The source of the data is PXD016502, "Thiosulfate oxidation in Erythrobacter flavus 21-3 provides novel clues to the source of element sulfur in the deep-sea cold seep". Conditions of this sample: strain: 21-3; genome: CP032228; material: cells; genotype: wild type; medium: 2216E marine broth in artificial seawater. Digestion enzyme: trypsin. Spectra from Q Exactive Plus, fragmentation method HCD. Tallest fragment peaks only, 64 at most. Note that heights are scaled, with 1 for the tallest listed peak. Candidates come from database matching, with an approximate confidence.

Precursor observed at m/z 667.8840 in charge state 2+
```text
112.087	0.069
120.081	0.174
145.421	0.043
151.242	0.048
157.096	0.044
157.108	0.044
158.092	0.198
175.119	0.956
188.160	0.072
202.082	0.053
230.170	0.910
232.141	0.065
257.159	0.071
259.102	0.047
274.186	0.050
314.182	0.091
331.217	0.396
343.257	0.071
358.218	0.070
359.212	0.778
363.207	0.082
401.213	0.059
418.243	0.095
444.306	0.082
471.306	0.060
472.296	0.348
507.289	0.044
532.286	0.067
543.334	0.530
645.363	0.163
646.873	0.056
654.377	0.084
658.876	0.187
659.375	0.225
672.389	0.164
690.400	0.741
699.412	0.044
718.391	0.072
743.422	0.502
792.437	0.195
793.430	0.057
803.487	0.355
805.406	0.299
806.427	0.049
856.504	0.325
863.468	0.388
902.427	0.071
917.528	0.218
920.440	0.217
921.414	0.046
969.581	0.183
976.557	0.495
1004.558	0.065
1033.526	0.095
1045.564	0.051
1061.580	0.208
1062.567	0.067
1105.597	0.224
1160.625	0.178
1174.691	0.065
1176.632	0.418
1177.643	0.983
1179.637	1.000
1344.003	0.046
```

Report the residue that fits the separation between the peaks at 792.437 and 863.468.
The residue mass of alanine (A) is 71.037, which matches the gap of 71.031.

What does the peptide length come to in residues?
Residues: 10.

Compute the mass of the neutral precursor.
The m/z less the proton mass (1.00728), all multiplied by 2, is 1333.753 Da.

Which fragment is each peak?
  175.119 y1
  274.186 y2
  418.243 y4
  532.286 y5
  645.363 y6
  792.437 y7
  863.468 y8
  976.557 y9
  359.212 b1
  472.296 b2
  543.334 b3
  690.400 b4
  803.487 b5
  917.528 b6
  1004.558 b7
  1061.580 b8
  157.108 y1-H2O
  158.092 y1-NH3
  257.159 y2-NH3
  314.182 y3-NH3
  401.213 y4-NH3
  672.389 b4-H2O
  331.217 a1
  444.306 a2
  658.876 prec-H2O++
  659.375 prec-NH3++
  157.096 internal GV
  202.082 internal NS
  259.102 internal NSG
  112.087 R-NH3 immonium
  120.081 F immonium
  230.170 whole tag

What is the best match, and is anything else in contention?
(+229.16)-ELAFLNSGVR
Match probability: 0.99
Other possibilities: nothing close
Probable second peptide in the scan: (+229.16)-QLGGSALILDSGTSQLGR (3+), giving y2 232.141, b6 743.422, b7 856.504, y9 920.440, y10 1033.526